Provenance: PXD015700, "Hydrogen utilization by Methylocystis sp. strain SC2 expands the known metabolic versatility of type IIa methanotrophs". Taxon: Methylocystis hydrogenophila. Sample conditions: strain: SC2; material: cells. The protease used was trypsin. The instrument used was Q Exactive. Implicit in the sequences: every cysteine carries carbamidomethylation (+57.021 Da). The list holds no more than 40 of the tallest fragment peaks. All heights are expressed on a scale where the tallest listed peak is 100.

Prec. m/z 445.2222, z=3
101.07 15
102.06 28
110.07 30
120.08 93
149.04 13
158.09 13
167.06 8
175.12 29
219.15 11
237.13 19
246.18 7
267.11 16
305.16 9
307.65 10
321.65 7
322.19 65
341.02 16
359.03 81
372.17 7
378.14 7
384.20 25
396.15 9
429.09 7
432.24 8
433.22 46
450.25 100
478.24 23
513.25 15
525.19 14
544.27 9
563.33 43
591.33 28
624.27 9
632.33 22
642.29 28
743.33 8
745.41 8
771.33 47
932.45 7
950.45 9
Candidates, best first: {"FVHEEELQFR": "secure"}
Formula: C61H88N16O18 | Precursor mass error: -1.1 ppm | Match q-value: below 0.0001 | Neutral mass: 1332.645 Da | Order not shown by the fragments: F1-V2
Labelled peaks: y(1) 175.12, y(2) 322.19, y(3) 450.25, y(4) 563.33, y(7) 950.45, y(8)^2 544.27, b(3) 384.20, b(4) 513.25, b(5) 642.29, b(5)^2 321.65, b(6) 771.33, y(1)-NH3 158.09, y(2)-NH3 305.16, y(3)-H2O 432.24, y(3)-NH3 433.22, y(7)-H2O 932.45, a(2) 219.15, a(6) 743.33, int. VH 237.13, int. HE 267.11, int. HEE-H2O 378.14, int. HEE 396.15, int. HEEE 525.19, imm(Q) 101.07, imm(E) 102.06, imm(H) 110.07, imm(F) 120.08
Likely interfering peptide: RYSALIDDGVVK, 3+, precursor 445.91. Ions: y(2) 246.18, b(4) 478.24, b(5) 591.33, y(6) 632.33, y(7) 745.41